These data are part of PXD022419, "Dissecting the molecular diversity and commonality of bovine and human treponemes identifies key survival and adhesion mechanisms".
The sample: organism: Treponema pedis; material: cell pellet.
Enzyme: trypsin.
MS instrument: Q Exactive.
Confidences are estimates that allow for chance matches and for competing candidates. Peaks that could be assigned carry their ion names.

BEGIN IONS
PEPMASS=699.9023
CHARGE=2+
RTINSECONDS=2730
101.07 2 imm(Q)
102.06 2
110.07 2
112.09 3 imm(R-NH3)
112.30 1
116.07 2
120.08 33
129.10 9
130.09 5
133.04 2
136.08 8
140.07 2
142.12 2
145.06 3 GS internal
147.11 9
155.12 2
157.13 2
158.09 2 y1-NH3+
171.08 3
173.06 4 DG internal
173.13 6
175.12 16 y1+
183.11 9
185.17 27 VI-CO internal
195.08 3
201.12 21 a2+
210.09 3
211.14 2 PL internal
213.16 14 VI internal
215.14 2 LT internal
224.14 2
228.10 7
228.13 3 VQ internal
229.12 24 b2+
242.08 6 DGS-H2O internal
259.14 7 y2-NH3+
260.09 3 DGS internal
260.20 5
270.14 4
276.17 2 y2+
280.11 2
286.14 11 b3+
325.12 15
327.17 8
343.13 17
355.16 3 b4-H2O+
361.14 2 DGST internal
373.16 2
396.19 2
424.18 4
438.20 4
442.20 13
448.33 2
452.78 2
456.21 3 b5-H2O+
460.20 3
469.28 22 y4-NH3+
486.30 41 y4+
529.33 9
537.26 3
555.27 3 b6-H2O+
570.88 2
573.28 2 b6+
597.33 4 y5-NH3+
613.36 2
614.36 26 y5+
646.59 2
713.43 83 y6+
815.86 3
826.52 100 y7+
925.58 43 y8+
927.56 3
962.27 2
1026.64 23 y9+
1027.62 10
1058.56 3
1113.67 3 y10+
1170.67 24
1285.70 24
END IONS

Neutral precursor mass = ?
1397.790 Da, which is the difference m/z − 1.00728 multiplied by 2.

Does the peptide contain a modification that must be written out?
The answer is no.

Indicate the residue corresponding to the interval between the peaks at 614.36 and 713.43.
Between the peaks lies a gap of 99.07, matching valine (V), for which the residue mass is 99.07.

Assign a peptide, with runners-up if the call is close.
IDGSTVIVQPLTR
Posterior probability: 99%

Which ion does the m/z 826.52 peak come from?
Ion: y7+. m/z: 826.52. Corresponds to the last 7 residues (IVQPLTR), charge 1+.